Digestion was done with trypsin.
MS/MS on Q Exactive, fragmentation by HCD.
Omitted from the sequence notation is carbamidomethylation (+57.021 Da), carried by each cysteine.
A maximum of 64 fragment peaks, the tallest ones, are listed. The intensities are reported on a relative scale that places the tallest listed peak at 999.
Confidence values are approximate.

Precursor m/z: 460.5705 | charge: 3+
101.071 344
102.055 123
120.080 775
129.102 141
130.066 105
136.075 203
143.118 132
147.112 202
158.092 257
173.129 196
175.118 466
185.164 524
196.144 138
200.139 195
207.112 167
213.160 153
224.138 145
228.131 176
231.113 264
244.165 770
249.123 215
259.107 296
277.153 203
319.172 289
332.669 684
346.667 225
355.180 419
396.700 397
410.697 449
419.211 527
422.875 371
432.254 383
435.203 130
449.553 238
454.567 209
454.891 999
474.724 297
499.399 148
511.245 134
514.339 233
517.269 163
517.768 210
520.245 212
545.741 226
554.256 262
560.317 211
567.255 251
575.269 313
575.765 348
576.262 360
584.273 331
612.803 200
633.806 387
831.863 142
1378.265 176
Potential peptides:
- LVQLAEQQLSGR, carrying a calcium ion in place of two protons (+37.947 Da) at an undetermined site, probability 90%
Observed mass: 1378.690 Da
Annotation:
101.071 344 imm. Q
102.055 123 none
120.080 775 none
129.102 141 none
130.066 105 none
136.075 203 none
143.118 132 none
147.112 202 none
158.092 257 y1-17
173.129 196 none
175.118 466 y1
185.164 524 a2
196.144 138 none
200.139 195 none
207.112 167 none
213.160 153 b2
224.138 145 none
228.131 176 none
231.113 264 none
244.165 770 none
249.123 215 none
259.107 296 none
277.153 203 none
319.172 289 y3
332.669 684 none
346.667 225 none
355.180 419 none
396.700 397 none
410.697 449 none
419.211 527 none
422.875 371 y11^3+
432.254 383 y4
435.203 130 none
449.553 238 none
454.567 209 p-18^3+
454.891 999 p-17^3+
474.724 297 none
499.399 148 none
511.245 134 y9-18^2+
514.339 233 none
517.269 163 none
517.768 210 none
520.245 212 y9^2+
545.741 226 none
554.256 262 none
560.317 211 y5
567.255 251 none
575.269 313 y10-18^2+
575.765 348 y10-17^2+
576.262 360 y10-17^2+ isotope
584.273 331 y10^2+
612.803 200 none
633.806 387 y11^2+
831.863 142 none
1378.265 176 none